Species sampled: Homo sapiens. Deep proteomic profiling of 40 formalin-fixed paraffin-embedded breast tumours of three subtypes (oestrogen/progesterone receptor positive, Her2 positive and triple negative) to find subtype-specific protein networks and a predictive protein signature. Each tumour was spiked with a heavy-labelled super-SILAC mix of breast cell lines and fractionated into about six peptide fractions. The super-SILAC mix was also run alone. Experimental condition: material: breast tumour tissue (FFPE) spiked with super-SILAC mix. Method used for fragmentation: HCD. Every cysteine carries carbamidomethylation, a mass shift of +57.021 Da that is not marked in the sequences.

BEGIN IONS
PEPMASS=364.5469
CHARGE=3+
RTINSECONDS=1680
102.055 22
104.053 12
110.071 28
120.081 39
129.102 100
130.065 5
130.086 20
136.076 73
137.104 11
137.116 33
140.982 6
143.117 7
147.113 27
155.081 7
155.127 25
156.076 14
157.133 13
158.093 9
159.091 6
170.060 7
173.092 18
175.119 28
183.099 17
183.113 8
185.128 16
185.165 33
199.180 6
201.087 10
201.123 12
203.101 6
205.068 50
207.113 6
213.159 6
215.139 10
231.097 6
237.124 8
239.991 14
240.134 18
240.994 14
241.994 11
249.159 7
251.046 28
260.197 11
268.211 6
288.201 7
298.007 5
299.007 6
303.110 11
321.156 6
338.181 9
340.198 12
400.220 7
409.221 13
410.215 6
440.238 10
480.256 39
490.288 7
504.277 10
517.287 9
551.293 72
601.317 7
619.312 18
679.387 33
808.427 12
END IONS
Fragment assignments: 175.12 is y1, 338.18 is y2, 409.22 is y3, 480.26 is y4, 551.29 is y5, 679.39 is y6, 340.20 is y6^2, 808.43 is y7, 440.24 is y8^2, 213.16 is b2, 158.09 is y1-NH3, 321.16 is y2-NH3, 185.17 is a2, 400.22 is AEKA internal, 102.06 is immonium E, 136.08 is immonium Y
Peptide: VLAEKAAAYR
Posterior probability: 99%
PTMs: none
Calculated monoisotopic mass: 1090.6135 Da
Cleavages seen: 8 of 9
Taxon: Homo sapiens
Order not shown by the fragments: V1-L2